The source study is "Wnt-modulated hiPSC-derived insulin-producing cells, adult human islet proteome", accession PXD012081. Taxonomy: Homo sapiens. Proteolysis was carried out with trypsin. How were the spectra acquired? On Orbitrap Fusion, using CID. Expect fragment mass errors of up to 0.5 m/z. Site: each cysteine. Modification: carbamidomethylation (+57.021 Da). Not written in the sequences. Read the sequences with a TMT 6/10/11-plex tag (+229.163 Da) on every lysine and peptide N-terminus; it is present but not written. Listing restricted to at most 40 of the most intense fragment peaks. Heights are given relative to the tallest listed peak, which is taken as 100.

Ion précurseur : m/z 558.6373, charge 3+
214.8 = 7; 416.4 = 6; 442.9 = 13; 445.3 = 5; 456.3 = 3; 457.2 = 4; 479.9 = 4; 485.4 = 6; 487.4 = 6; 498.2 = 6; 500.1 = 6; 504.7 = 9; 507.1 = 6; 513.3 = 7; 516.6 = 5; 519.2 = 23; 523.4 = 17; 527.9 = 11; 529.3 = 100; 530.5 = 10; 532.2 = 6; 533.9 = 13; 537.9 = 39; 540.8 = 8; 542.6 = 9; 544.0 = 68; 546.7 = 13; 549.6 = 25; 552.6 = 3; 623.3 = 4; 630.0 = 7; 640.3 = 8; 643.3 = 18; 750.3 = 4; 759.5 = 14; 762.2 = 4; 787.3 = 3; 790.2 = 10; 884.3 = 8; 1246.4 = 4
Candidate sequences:
1) ADNIFPFPDRPR: very high
Molecular formula: C74[13C]4H117N20[15N]O20; Calculated monoisotopic mass: 1672.8888 Da; Share of listed intensity explained: 21%; Bonds covered: 7 of 11; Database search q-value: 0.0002; From protein: Cytoplasmic polyadenylation element-binding protein 4 (CPEB4, Q17RY0); Taxon: Homo sapiens; Order taken from the database: A1-D2, N3-I4, P8-D9, R10-P11
Peak assignments:
ion	m/z
y3^2	214.8
b2	416.4
y7^2	442.9
y8-18^2	507.1
b3-17	513.3
y8^2	516.6
p-18^3	552.6
y5-17	623.3
y10^2	630.0
y5	640.3
b4	643.3
b11^2	750.3
y6	787.3
b5	790.2
y7	884.3